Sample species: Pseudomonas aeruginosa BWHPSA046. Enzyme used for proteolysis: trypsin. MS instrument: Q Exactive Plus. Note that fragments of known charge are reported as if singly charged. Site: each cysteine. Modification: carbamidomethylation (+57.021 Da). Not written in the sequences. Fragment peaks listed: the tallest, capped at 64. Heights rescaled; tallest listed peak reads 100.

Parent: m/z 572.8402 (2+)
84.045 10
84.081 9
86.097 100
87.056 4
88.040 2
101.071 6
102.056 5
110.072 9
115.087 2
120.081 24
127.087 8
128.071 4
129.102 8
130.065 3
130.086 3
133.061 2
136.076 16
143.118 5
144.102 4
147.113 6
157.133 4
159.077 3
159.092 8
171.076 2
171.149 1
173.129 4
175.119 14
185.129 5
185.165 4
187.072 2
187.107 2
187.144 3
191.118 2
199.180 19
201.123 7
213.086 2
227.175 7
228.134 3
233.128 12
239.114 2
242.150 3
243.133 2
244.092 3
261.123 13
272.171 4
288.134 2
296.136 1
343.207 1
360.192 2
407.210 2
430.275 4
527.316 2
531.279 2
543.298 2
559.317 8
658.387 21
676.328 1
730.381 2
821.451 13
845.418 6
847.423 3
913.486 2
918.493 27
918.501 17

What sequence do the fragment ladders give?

The neutral mass calculated from the precursor m/z 572.8402 and charge 2+ is 1143.666 Da.

The y series is read from the C-terminus and starts from water plus a proton (19.018):
y1 175.119: +156.101 = R
y? 430.275: +255.156 = a mass that would fit R + V
y? 559.317: +129.042 = E
y? 658.387: +99.070 = V
y? 821.451: +163.064 = Y
y? 918.501: +97.050 = P
Delta mass, final y ion to intact peptide (MH+): 226.17 = maybe L/I + L/I

What the steps support is [226.17 Da]PYVE[255.156 Da]R; they leave the rest open.

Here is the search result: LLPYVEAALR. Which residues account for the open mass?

- LL: calculated 226.168, observed 226.17
- AAL: calculated 255.158, observed 255.156
The peptide's calculated mass is 1143.665 Da.

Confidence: very high
Matched peaks: 86.097 -> imm(L/I), 658.387 -> y6, 199.180 -> a2, 918.501 -> y8, 136.076 -> imm(Y), 175.119 -> y1, 821.451 -> y7, 261.123 -> int. PY, 233.128 -> int. PY-28, 84.045 -> imm(E-18), 559.317 -> y5, 227.175 -> b2, 185.129 -> int. AL, 102.056 -> imm(E), 157.133 -> int. AL-28, 430.275 -> y4, 360.192 -> int. PYV